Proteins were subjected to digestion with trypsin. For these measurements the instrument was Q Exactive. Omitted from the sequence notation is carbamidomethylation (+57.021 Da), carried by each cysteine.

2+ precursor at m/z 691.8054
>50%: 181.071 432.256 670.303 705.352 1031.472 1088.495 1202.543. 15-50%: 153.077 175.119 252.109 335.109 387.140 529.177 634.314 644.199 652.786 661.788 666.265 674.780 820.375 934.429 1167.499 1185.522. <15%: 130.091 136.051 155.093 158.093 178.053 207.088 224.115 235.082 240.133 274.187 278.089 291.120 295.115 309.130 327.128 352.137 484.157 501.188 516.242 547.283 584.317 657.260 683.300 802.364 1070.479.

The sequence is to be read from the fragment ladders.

Precursor: m/z 691.8054; charge: 2+; neutral mass: 1381.596 Da.

y ions, from the C-terminus, starting at water plus a proton (19.018):
y1 175.119: +156.101 = R
y2 274.187: +99.068 = V
y4 432.256: +158.069 = a gap (could be A + S, or G + T, in either order)
y5 547.283: +115.027 = D
y6 634.314: +87.031 = S
y7 705.352: +71.038 = A
y8 820.375: +115.023 = D
y9 934.429: +114.054 = N
y10 1031.472: +97.043 = P
y11 1088.495: +57.023 = G
y12 1202.543: +114.048 = N
Subtract the last y ion from the whole peptide (MH+): 180.06 = H with the terminal +43.01

b series, N-terminal end first, starting from the mass of a proton (1.007):
b1 181.071: +180.064 = H with the terminal +43.01
b2 295.115: +114.044 = N
b3 352.137: +57.022 = G

These singly charged ions give only part of the sequence: [+43.0058]-HNGPNDASD<gap 158.069>VR.

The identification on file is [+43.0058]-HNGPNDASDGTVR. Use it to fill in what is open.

158.069 = GT (calculated 158.069)
The whole peptide comes to 1381.597 Da, against 1381.596 measured.

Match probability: 90%
Annotated peaks: 432.256 [y4] | 1088.495 [y11] | 181.071 [b1] | 705.352 [y7] | 1202.543 [y12] | 1031.472 [y10] | 634.314 [y6] | 335.109 [b3-NH3] | 153.077 [a1] | 820.375 [y8] | 175.119 [y1] | 1185.522 [y12-NH3] | 934.429 [y9] | 278.089 [b2-NH3] | 547.283 [y5] | 295.115 [b2] | 516.242 [y10²⁺] | 683.300 [precursor-NH3²⁺] | 274.187 [y2] | 1070.479 [y11-H2O] | 802.364 [y8-H2O] | 327.128 [PND internal] | 352.137 [b3] | 158.093 [y1-NH3]